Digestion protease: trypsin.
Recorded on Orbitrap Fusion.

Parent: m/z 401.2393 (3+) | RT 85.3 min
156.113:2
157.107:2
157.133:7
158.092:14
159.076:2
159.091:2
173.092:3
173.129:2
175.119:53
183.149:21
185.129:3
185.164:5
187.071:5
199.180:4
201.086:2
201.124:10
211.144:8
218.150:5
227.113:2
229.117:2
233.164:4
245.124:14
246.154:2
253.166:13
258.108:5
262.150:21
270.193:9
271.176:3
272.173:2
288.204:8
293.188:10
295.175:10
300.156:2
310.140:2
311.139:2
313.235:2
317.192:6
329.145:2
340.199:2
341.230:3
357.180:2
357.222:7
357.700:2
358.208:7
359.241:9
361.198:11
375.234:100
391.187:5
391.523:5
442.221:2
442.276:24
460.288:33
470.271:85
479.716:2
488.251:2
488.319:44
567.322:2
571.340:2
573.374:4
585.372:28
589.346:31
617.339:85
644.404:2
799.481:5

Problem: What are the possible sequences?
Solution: IRAEFPILSR
Probability: 99%

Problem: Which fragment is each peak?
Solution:
| m/z | ion |
|---|---|
| 157.107 | y1-H2O |
| 158.092 | y1-NH3 |
| 173.092 | int AE-CO |
| 173.129 | int LS-CO |
| 175.119 | y1 |
| 183.149 | int PI-CO |
| 201.086 | int AE |
| 201.124 | int LS |
| 211.144 | int PI |
| 245.124 | y2-NH3 |
| 253.166 | b2-NH3 |
| 262.150 | y2 |
| 270.193 | b2 |
| 293.188 | y5^2+ |
| 313.235 | a3 |
| 341.230 | b3 |
| 357.222 | y3-H2O |
| 357.700 | b6^2+ |
| 358.208 | y3-NH3 |
| 375.234 | y3 |
| 442.276 | a4 |
| 470.271 | b4 |
| 488.319 | y4 |
| 585.372 | y5 |
| 589.346 | a5 |
| 617.339 | b5 |